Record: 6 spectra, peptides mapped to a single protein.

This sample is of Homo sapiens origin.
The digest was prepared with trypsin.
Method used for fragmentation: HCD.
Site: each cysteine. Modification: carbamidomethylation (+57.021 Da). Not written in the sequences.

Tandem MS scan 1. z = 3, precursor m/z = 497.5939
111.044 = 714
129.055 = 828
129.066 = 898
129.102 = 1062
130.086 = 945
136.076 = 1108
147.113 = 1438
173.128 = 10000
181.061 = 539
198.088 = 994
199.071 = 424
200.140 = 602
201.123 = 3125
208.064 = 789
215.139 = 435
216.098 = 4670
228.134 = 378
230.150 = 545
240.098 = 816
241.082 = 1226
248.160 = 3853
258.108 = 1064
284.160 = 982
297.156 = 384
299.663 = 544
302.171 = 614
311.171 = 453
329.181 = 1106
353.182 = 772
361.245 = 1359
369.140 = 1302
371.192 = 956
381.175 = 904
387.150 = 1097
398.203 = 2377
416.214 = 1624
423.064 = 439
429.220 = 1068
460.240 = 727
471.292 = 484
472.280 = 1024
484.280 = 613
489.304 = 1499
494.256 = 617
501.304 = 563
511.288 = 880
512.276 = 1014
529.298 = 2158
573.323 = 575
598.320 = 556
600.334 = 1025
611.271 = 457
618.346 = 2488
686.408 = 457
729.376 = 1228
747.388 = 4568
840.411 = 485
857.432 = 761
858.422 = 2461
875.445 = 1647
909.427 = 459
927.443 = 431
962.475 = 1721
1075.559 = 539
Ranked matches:
- SLTNLSQEEQITK (99%)
Explained peaks: 147.113 y1, 248.160 y2, 361.245 y3, 489.304 y4, 618.346 y5, 747.388 y6, 875.445 y7, 962.475 y8, 1075.559 y9, 201.123 b2, 302.171 b3, 416.214 b4, 529.298 b5, 129.102 y1-H2O, 130.086 y1-NH3, 230.150 y2-H2O, 471.292 y4-H2O, 472.280 y4-NH3, 600.334 y5-H2O, 729.376 y6-H2O, 857.432 y7-H2O, 858.422 y7-NH3, 429.220 y7-H2O 2+, 284.160 b3-H2O, 398.203 b4-H2O, 511.288 b5-H2O, 512.276 b5-NH3, 598.320 b6-H2O, 173.128 a2, 501.304 a5, 198.088 int TN-H2O, 200.140 int NL-CO, 215.139 int LT, 216.098 int TN, 228.134 int NL, 240.098 int QE-H2O, 258.108 int QE, 311.171 int LTN-H2O, 329.181 int LTN, 353.182 int EQI-H2O, 369.140 int QEE-H2O, 371.192 int EQI, 387.150 int QEE

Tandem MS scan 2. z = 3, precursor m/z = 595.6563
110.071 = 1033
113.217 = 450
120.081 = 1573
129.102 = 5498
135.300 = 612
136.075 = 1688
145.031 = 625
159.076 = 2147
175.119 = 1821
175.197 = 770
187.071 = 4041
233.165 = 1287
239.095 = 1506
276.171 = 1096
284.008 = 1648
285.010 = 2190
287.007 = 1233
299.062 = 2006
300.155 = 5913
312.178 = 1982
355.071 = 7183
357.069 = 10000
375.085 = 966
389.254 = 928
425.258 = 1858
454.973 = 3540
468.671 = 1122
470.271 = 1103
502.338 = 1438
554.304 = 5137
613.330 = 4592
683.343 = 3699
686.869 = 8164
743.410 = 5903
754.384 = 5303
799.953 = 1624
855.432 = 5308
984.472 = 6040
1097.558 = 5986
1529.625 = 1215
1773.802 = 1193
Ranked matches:
- DAILFKLETAEEIHR (99%)
Explained peaks: 175.119 y1, 312.178 y2, 425.258 y3, 554.304 y4, 683.343 y5, 754.384 y6, 855.432 y7, 984.472 y8, 1097.558 y9, 613.330 y10 2+, 686.869 y11 2+, 743.410 y12 2+, 799.953 y13 2+, 187.071 b2, 300.155 b3, 159.076 a2, 276.171 int FK, 389.254 int LFK, 502.338 int ILFK, 110.071 imm H, 120.081 imm F

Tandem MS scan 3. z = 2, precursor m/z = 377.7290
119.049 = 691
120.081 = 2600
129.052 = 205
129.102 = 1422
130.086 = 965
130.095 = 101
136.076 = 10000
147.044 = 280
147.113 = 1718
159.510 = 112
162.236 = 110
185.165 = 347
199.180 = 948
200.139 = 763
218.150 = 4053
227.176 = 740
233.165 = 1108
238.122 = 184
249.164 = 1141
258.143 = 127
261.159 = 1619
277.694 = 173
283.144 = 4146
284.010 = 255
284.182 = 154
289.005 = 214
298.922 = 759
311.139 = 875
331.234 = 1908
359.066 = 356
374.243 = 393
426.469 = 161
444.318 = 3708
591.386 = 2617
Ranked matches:
- YFLIAK (99%)
Explained peaks: 147.113 y1, 218.150 y2, 331.234 y3, 444.318 y4, 591.386 y5, 311.139 b2, 129.102 y1-H2O, 130.086 y1-NH3, 200.139 y2-H2O, 283.144 a2, 199.180 int LI-CO, 227.176 int LI, 233.165 int FL-CO, 261.159 int FL, 374.243 int FLI, 120.081 imm F, 136.076 imm Y

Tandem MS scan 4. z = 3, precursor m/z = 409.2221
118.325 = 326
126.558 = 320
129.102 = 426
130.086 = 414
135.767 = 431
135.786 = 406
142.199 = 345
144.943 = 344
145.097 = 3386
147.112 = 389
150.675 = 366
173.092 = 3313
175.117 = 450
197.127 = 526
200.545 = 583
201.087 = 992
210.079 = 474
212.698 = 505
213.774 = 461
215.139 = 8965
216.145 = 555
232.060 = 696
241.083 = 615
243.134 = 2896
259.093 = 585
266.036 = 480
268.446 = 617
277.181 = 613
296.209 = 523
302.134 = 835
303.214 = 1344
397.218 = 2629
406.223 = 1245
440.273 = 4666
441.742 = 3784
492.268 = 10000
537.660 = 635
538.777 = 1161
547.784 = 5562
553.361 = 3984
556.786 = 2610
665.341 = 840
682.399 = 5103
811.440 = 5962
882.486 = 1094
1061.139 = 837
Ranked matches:
- LETAEEIHRK (99%)
Explained peaks: 147.112 y1, 303.214 y2, 440.273 y3, 553.361 y4, 277.181 y4 2+, 682.399 y5, 811.440 y6, 406.223 y6 2+, 882.486 y7, 441.742 y7 2+, 492.268 y8 2+, 556.786 y9 2+, 243.134 b2, 129.102 y1-H2O, 130.086 y1-NH3, 397.218 y6-H2O 2+, 547.784 y9-H2O 2+, 215.139 a2, 145.097 int TA-CO, 173.092 int TA, 201.087 int AE, 241.083 int EE-H2O, 259.093 int EE, 302.134 int ETA, 216.145 a2 isotope

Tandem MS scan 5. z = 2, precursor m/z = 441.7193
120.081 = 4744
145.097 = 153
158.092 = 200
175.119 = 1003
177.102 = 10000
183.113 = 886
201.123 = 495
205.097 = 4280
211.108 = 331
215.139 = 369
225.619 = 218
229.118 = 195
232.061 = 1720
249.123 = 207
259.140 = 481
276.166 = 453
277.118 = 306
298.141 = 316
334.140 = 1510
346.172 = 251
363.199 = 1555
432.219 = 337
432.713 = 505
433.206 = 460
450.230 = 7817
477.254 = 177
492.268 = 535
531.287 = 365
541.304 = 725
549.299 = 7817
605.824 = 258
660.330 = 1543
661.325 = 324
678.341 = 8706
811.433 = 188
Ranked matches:
- GFEVSSTR (99%)
Explained peaks: 175.119 y1, 276.166 y2, 363.199 y3, 450.230 y4, 225.619 y4 2+, 549.299 y5, 678.341 y6, 205.097 b2, 334.140 b3, 433.206 b4, 158.092 y1-NH3, 259.140 y2-NH3, 346.172 y3-NH3, 432.219 y4-H2O, 531.287 y5-H2O, 660.330 y6-H2O, 177.102 a2, 432.713 precursor-H2O 2+, 201.123 int EV-CO, 211.108 int EV-H2O, 229.118 int EV, 249.123 int FE-CO, 277.118 int FE, 120.081 imm F

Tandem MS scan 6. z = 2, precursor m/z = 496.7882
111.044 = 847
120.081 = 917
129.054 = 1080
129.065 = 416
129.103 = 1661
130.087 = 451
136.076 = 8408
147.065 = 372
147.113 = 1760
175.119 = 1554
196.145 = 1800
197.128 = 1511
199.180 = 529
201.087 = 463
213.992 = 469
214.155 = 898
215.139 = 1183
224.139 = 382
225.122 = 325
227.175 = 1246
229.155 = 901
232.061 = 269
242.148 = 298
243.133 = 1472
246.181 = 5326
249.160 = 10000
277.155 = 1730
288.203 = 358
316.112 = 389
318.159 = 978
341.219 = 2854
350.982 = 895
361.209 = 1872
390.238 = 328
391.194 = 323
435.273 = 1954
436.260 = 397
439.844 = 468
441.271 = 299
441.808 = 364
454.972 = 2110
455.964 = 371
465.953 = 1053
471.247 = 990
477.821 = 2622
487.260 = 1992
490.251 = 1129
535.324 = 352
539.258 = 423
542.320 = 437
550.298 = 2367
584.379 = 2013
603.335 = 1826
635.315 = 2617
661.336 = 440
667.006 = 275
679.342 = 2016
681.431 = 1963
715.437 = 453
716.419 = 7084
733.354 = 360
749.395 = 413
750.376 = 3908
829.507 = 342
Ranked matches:
- YILLEN[Deamidated]VK (99%)
Explained peaks: 147.113 y1, 246.181 y2, 361.209 y3, 490.251 y4, 603.335 y5, 716.419 y6, 829.507 y7, 277.155 b2, 390.238 b3, 129.103 y1-H2O, 130.087 y1-NH3, 229.155 y2-NH3, 249.160 a2, 199.180 int IL-CO, 215.139 int LE-CO, 225.122 int LE-H2O, 227.175 int IL, 243.133 int LE, 471.247 int LLEN[Deamidated], 136.076 imm Y

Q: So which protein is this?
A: tRNA (cytosine(38)-C(5))-methyltransferase (TRDMT1, O14717).

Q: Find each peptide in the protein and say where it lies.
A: YILLENVK (115-122), GFEVSSTR (123-130), YFLIAK (163-168), DAILFKLETAEEIHR (226-240), LETAEEIHRK (232-241), SLTNLSQEEQITK (322-334).

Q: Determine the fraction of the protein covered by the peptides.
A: The covered part amounts to 51 of 391 residues (13%).